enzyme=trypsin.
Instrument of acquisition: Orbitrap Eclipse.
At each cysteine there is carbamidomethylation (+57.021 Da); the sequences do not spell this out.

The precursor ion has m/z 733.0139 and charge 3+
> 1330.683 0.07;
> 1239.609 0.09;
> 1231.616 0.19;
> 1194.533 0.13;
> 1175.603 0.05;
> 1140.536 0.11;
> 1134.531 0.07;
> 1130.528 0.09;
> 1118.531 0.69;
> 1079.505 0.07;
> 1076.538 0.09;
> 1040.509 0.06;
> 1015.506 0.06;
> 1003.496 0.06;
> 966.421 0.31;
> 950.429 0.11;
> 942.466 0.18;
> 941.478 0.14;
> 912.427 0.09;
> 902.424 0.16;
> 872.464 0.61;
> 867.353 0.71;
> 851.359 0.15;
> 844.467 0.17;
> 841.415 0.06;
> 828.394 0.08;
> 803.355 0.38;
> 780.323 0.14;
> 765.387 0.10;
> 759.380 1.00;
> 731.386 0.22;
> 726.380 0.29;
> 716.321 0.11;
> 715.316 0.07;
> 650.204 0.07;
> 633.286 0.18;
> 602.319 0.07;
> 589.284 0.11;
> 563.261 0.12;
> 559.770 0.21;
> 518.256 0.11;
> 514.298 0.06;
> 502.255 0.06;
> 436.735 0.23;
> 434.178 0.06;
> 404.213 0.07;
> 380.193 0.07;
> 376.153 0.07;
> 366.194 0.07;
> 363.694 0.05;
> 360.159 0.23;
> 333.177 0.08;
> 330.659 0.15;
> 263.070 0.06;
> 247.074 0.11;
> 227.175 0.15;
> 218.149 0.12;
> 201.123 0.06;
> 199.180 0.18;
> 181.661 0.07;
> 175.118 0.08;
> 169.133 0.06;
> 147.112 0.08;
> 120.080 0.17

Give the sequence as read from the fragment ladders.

A neutral mass of 2196.020 Da follows from the precursor at m/z 733.0139 with charge 3+.

Start at 19.018 (water plus a proton) and follow the y series from the C-terminus:
y1 147.112: +128.094 = K
y2 218.149: +71.037 = A
y3 333.177: +115.028 = D
y4 404.213: +71.036 = A
y5 518.256: +114.043 = N
y6 633.286: +115.030 = D
y7 780.323: +147.037 = M(+15.99)
y8 867.353: +87.030 = S
y9 966.421: +99.068 = V
y10 1079.505: +113.084 = L/I
y11 1194.533: +115.028 = D
Delta (MH+ - last y): 1002.49 = an unread stretch

The b ions, taken from the N-terminus, build up from a proton (1.007):
b 563.261: +562.254 = an unread stretch
b 759.380: +196.119 = perhaps P + V (order unknown)
b 872.464: +113.084 = L/I
b 1003.496: +131.032 = M
b 1118.531: +115.035 = D
b 1231.616: +113.085 = L/I
b 1330.683: +99.067 = V

What the steps support is [gap 562.254][gap 196.119]LMDLVSM[Oxidation]DNADAK; they leave the rest open. Read L as L or I.

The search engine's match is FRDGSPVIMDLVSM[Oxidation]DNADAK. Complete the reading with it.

The gap of 562.254 is FRDGS, calculated 562.250.
The gap of 196.119 is PV, calculated 196.121.
The whole peptide comes to 2196.019 Da, against 2196.020 measured.

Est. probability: 0.99
Assigned peaks: 120.080 is F immonium, 147.112 is y1, 201.123 is y2-NH3, 218.149 is y2, 247.074 is MD internal, 263.070 is M[Oxidation]D internal, 330.659 is b6++, 333.177 is y3, 360.159 is IMD internal, 380.193 is b7++, 404.213 is y4, 434.178 is y8++, 436.735 is b8++, 502.255 is b9++, 518.256 is y5, 559.770 is b10++, 563.261 is b5, 633.286 is y6, 716.321 is y7-CH4SO, 731.386 is a7, 759.380 is b7, 780.323 is y7, 803.355 is y8-CH4SO, 844.467 is a8, 867.353 is y8, 872.464 is b8, 902.424 is y9-CH4SO, 966.421 is y9, 1003.496 is b9, 1015.506 is y10-CH4SO, 1079.505 is y10, 1118.531 is b10, 1130.528 is y11-CH4SO, 1194.533 is y11, 1231.616 is b11, 1330.683 is b12